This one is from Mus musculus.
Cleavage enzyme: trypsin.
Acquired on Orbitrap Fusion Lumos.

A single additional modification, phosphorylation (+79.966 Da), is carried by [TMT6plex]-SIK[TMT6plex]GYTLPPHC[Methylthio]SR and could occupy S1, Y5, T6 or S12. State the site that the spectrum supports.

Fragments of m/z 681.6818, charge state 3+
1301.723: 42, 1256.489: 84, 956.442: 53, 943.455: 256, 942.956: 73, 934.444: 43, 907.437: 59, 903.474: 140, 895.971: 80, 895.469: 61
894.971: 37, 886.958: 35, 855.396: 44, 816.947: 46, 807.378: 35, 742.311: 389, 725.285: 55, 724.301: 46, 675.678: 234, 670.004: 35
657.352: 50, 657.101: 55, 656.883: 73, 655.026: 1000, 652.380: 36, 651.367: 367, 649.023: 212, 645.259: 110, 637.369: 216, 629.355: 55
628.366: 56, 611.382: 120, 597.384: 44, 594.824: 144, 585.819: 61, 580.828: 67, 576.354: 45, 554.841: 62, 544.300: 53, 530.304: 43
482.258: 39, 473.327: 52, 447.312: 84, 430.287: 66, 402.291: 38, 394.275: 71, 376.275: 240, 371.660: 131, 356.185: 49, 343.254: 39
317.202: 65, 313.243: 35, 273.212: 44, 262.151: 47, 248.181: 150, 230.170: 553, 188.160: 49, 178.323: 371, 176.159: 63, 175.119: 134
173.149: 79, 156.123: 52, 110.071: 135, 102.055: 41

A fit to b5 2+ at 544.300 and y8 at 956.442 is obtained with Y5 and not with T6. The ions b3 2+ at 394.275, b2 at 430.287 and y10 at 1256.489 fit Y5 and not S1. Y5 fits b6 2+ at 594.824, b7 2+ at 651.367 and y6 at 742.311; the alternative, S12, fails to. Y5 is the site: [TMT6plex]-SIK[TMT6plex]GY[Phospho]TLPPHC[Methylthio]SR.

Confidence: 0.99
Marked peaks:
230.170,tag ion
742.311,y6
651.367,b7 2+
675.678,p-H2O 3+
649.023,p-H3PO4 3+
594.824,b6 2+
110.071,immonium H
175.119,y1
371.660,y6 2+
645.259,y5
1256.489,y10
394.275,b3 2+
430.287,b2
317.202,b1
585.819,b6-H2O 2+
725.285,y6-NH3
956.442,y8
544.300,b5 2+
262.151,y2
724.301,y6-H2O
816.947,b10 2+
855.396,y7
1301.723,b7
402.291,a2
807.378,y11 2+